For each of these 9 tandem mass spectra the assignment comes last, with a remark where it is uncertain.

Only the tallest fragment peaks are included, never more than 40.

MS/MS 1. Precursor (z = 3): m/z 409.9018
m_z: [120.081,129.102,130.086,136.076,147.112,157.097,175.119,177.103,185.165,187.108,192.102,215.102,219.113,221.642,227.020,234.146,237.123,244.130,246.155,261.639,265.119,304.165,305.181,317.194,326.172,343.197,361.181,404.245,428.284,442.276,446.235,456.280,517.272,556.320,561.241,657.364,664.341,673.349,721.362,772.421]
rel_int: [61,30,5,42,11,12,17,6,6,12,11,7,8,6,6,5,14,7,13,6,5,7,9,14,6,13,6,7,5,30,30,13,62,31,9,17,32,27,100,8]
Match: KDVLVAT[-18.0106]DVASK (fair) or KDVLVATD[-18.0106]VASK (speculative)
Ion assignments (best match):
- y1-H2O, 129.102
- y1-NH3, 130.086
- y1, 147.112
- y2, 234.146
- b2, 244.130
- y3, 305.181
- b3-NH3, 326.172
- b3, 343.197
- y4, 404.245
- a4, 428.284
- b4, 456.280
- y7, 673.349
- y8, 772.421

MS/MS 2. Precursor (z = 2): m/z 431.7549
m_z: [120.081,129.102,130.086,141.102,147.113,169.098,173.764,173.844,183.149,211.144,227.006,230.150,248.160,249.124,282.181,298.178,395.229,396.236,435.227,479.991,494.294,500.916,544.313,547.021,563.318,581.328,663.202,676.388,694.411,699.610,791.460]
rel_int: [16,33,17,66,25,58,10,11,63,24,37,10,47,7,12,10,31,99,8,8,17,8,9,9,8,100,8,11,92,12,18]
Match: APLSVFTK (firm)
Ion assignments:
- F immonium, 120.081
- y1-H2O, 129.102
- y1-NH3, 130.086
- a2, 141.102
- y1, 147.113
- b2, 169.098
- internal PL-CO, 183.149
- internal PL, 211.144
- y2-H2O, 230.150
- y2, 248.160
- internal FT, 249.124
- b3, 282.181
- internal PLS, 298.178
- y3, 395.229
- y7++, 396.236
- internal SVFT, 435.227
- y4, 494.294
- internal PLSVF, 544.313
- y5-H2O, 563.318
- y5, 581.328
- y6, 694.411
- y7, 791.460

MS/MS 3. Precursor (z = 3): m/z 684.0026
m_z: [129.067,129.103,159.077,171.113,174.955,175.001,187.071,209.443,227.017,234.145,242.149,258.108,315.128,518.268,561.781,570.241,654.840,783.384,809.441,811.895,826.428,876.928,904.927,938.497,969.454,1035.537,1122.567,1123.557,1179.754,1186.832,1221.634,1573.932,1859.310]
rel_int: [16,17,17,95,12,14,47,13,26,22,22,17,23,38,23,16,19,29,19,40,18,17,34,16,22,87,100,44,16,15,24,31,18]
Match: LGAGEGGEASVSPEK[+57.0215]TSTTSK (fair)
Ion assignments:
- internal GA, 129.067
- y1-H2O, 129.103
- internal AS, 159.077
- b2, 171.113
- internal GE, 187.071
- y2, 234.145
- b3, 242.149
- internal AGE, 258.108
- internal GAGE, 315.128
- y9++, 518.268
- y10++, 561.781
- y12++, 654.840
- y15++, 783.384
- y7, 809.441
- y16++, 811.895
- y18++, 904.927
- y8, 938.497
- y9, 1035.537
- y10, 1122.567
- y11, 1221.634

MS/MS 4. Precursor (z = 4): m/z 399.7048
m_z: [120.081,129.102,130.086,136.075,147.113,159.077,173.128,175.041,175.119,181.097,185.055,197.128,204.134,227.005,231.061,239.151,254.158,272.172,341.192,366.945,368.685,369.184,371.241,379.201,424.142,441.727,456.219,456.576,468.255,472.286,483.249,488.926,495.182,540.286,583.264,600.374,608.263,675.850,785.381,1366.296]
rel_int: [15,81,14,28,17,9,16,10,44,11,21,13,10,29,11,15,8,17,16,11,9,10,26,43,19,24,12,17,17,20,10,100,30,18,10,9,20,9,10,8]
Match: VRPDYT[-18.0106]AQNLDHGK (good)
Ion assignments:
- b2-NH3++, 120.081
- y1-H2O, 129.102
- y1-NH3, 130.086
- Y immonium, 136.075
- y1, 147.113
- y2, 204.134
- b2-NH3, 239.151
- y3, 341.192
- y8++, 441.727
- y4, 456.219
- b4, 468.255

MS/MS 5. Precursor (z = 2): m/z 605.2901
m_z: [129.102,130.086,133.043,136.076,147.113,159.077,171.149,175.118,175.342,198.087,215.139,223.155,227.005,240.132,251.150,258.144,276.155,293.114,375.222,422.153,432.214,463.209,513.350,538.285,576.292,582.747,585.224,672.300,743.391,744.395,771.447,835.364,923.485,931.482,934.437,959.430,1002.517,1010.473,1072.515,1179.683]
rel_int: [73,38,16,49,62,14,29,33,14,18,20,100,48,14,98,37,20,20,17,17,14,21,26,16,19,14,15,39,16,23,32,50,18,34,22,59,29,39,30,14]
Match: HLYEEYVEK (firm)
Ion assignments:
- y1-H2O, 129.102
- y1-NH3, 130.086
- Y immonium, 136.076
- y1, 147.113
- a2, 223.155
- b2, 251.150
- y2-H2O, 258.144
- y2, 276.155
- internal YE, 293.114
- y3, 375.222
- internal YEE, 422.153
- y4, 538.285
- b5, 672.300
- b6, 835.364
- b7, 934.437
- y7, 959.430
- y8, 1072.515

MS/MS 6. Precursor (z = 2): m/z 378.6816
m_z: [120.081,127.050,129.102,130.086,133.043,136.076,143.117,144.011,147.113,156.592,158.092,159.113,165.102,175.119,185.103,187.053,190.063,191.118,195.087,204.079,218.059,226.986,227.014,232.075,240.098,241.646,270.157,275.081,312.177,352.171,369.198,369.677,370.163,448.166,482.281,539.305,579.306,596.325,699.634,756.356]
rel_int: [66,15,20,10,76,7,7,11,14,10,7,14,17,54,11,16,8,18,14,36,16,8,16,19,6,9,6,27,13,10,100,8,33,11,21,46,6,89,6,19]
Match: C[+57.0215]GGLGHR (firm)
Ion assignments:
- a1, 133.043
- y1-NH3, 158.092
- y1, 175.119
- a2, 190.063
- internal GH, 195.087
- b2, 218.059
- y4++, 241.646
- y5++, 270.157
- b3, 275.081
- y2, 312.177
- y3-NH3, 352.171
- y3, 369.198
- precursor-H2O++, 369.677
- precursor-NH3++, 370.163
- y4, 482.281
- y5, 539.305
- y6-NH3, 579.306
- y6, 596.325
- precursor, 756.356

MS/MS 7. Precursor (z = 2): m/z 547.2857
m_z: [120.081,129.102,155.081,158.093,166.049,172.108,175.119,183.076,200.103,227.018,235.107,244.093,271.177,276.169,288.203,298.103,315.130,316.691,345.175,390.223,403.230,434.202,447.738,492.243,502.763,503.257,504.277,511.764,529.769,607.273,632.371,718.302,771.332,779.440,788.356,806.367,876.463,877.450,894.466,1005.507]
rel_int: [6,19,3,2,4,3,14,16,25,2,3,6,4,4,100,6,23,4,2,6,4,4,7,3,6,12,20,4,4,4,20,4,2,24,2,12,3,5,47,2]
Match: AQDFKTDLR (firm)
Ion assignments:
- F immonium, 120.081
- y1-NH3, 158.093
- a2, 172.108
- y1, 175.119
- b2-NH3, 183.076
- b2, 200.103
- internal QD, 244.093
- y2-NH3, 271.177
- internal FK, 276.169
- y2, 288.203
- b3-NH3, 298.103
- b3, 315.130
- y5++, 316.691
- internal KTD, 345.175
- y6++, 390.223
- y3, 403.230
- y7++, 447.738
- internal DFKT, 492.243
- y8-H2O++, 502.763
- y8-NH3++, 503.257
- y4, 504.277
- y8++, 511.764
- y5, 632.371
- y6, 779.440
- b7-H2O, 788.356
- b7, 806.367
- y7-H2O, 876.463
- y7, 894.466
- y8-NH3, 1005.507

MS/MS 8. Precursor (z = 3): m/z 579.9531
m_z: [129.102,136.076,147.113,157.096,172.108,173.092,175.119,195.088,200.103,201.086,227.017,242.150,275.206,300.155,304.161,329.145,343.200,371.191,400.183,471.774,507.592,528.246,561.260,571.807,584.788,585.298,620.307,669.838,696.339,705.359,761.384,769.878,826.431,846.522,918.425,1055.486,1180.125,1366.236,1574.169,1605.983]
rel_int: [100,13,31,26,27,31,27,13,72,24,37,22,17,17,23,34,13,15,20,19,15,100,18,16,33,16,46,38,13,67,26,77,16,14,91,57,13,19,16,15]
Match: [+43.0058]-GVEAVAIHGGKDQEER (fair)
Ion assignments:
- a2, 172.108
- internal EA-CO, 173.092
- y1, 175.119
- internal HG, 195.088
- b2, 200.103
- internal EA, 201.086
- internal AVA, 242.150
- internal VEA, 300.155
- y2, 304.161
- b3, 329.145
- internal EAVA, 371.191
- b4, 400.183
- y9++, 528.246
- y4, 561.260
- y10++, 584.788
- y11++, 620.307
- y12++, 669.838
- y13++, 705.359
- y14++, 769.878
- y8, 918.425
- y9, 1055.486

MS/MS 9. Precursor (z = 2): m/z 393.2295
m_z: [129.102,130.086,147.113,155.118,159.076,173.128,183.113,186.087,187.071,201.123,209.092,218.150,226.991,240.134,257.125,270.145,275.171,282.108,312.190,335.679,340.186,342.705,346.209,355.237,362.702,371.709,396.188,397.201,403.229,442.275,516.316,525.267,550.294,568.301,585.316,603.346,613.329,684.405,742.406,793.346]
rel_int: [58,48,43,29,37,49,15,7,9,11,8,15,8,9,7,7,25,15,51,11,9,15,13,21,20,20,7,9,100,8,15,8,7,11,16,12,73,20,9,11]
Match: T[-18.0106]VSLGAGAK (tentative) or TVS[-18.0106]LGAGAK (speculative)
Ion assignments (best match):
- y1-H2O, 129.102
- y1-NH3, 130.086
- y1, 147.113
- a2, 155.118
- b2, 183.113
- internal GAG, 186.087
- y2-NH3, 201.123
- y2, 218.150
- internal GAGA, 257.125
- b3, 270.145
- y3, 275.171
- y8-H2O++, 342.705
- y4, 346.209
- y5, 403.229
- y6, 516.316
- b7-H2O, 550.294
- y7, 603.346
- y8-H2O, 684.405

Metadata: Taxonomy: Homo sapiens. Digestion protease: trypsin. Instrument: Orbitrap Exploris 480 (fragmentation by HCD).